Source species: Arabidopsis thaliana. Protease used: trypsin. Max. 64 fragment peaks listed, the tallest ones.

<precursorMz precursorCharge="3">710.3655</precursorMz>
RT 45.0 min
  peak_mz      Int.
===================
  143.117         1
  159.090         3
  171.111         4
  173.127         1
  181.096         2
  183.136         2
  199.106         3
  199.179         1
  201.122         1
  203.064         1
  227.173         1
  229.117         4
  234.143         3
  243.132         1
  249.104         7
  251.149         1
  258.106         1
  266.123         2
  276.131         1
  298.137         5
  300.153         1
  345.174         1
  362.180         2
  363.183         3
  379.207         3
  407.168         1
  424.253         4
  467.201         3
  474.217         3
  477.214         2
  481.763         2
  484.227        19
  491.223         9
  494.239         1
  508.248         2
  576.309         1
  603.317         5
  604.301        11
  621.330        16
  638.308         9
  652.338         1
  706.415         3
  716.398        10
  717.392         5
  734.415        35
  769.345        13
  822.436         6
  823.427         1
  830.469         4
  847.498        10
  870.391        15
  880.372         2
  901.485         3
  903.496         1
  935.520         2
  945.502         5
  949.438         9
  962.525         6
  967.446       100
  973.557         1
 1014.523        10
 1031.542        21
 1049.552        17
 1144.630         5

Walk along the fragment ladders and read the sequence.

A neutral mass of 2128.075 Da follows from the precursor at m/z 710.3655 with charge 3+.

Beginning at water plus a proton (19.018), read the y ions from the C-terminus:
y2 234.143: +215.125 = possibly K + S
y3 363.183: +129.040 = E
y5 638.308: +275.125 = possibly F + Q, or K + M(+15.99)
y6 769.345: +131.037 = M
y7 870.391: +101.046 = T
y8 967.446: +97.055 = P
Going from the last y ion to the whole peptide (MH+): 1161.64 = unidentified residues

b series, N-terminal residue first, counted from a proton (1.007):
b2 266.123: +265.116 = possibly H + Q
b3 379.207: +113.084 = L/I
b4 508.248: +129.041 = E
b5 621.330: +113.082 = L/I
b6 734.415: +113.085 = L/I
b7 847.498: +113.083 = L/I
b8 962.525: +115.027 = D
b9 1049.552: +87.027 = S

From b 1049.552, y 967.446 and the neutral mass: 113.09 = L/I

Reading, N- to C-terminus: [265.116 Da]LELLLDSLPTM[275.125 Da]E[215.125 Da] (unresolved stretches are given as masses). L stands for leucine or isoleucine, which have the same mass.

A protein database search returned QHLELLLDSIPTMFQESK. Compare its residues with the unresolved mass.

265.116 = QH (calculated 265.117)
275.125 = FQ (calculated 275.127)
215.125 = SK (calculated 215.127)
Whole peptide: calculated 2128.087 Da, measured 2128.075.

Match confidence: 90%
Peaks accounted for: int(PT-CO) at 171.111, int(SI-CO) at 173.127, int(PT-H2O) at 181.096, int(PT) at 199.106, int(LL-CO) at 199.179, int(SI) at 201.122, int(DS) at 203.064, int(LL) at 227.173, int(LD) at 229.117, y2 at 234.143, int(LE) at 243.132, int(HL) at 251.149, int(QE) at 258.106, b2 at 266.123, int(FQ) at 276.131, y3-H2O at 345.174, b3-NH3 at 362.180, y3 at 363.183, b3 at 379.207, int(MFQ) at 407.168, b7^2 at 424.253, y4-NH3 at 474.217, int(PTMF) at 477.214, b8^2 at 481.763, y8^2 at 484.227, b4-NH3 at 491.223, b4 at 508.248, b5-H2O at 603.317, b5-NH3 at 604.301, b5 at 621.330, y5 at 638.308, a6 at 706.415, b6-H2O at 716.398, b6-NH3 at 717.392, b6 at 734.415, y6 at 769.345, b7-NH3 at 830.469, b7 at 847.498, y7 at 870.391, b8-NH3 at 945.502, y8-H2O at 949.438, b8 at 962.525, y8 at 967.446, b9-H2O at 1031.542, b9 at 1049.552, b10-H2O at 1144.630